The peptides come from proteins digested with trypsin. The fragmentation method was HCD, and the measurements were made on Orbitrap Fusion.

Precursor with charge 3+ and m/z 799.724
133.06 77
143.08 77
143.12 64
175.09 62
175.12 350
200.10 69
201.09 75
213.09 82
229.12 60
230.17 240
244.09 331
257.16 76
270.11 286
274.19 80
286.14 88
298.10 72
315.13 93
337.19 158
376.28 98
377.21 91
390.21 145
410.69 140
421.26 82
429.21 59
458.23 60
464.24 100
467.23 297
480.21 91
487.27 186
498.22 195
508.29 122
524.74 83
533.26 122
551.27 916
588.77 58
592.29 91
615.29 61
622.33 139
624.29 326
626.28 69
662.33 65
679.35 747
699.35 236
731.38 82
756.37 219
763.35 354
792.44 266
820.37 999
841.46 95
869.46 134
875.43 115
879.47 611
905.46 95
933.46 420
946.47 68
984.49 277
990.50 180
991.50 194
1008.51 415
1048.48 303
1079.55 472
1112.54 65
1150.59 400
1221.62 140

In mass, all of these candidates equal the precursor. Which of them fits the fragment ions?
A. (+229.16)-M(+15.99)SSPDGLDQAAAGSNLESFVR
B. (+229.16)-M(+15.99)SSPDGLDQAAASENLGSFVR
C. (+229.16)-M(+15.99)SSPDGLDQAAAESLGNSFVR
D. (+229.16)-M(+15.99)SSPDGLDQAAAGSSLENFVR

Pick C, (+229.16)-M(+15.99)SSPDGLDQAAAESLGNSFVR.

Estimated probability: 99%
Labelled peaks:
ion	m/z
b(6)	820.37
b(3)	551.27
y(6)	679.35
y(8)	879.47
y(10)	1079.55
b(7)	933.46
y(9)	1008.51
y(11)	1150.59
b(5)	763.35
y(1)	175.12
internal DQ	244.09
b(8)	1048.48
internal PDG	270.11
b(8)-CH4SO	984.49
y(7)	792.44
tag ion	230.17
b(5)-CH4SO	699.35
b(6)-CH4SO	756.37
internal PDGLD	498.22
y(9)-H2O M+1	991.50
b(3)-CH4SO	487.27
y(9)-H2O	990.50
y(12)	1221.62
y(5)	622.33
b(7)-CH4SO	869.46
y(4)	508.29
b(3)-H2O	533.26
y(17)^2	875.43
b(2)	464.24
a(7)	905.46
internal DQA	315.13
b(1)	377.21
internal DGL	286.14
internal PD	213.09
y(3)	421.26
y(2)	274.19
internal AA	143.08
y(2)-NH3	257.16
internal AE	201.09
internal QA	200.10
internal PDGLDQ	626.28
y(6)-NH3	662.33
b(9)-CH4SO	1112.54
internal LD	229.12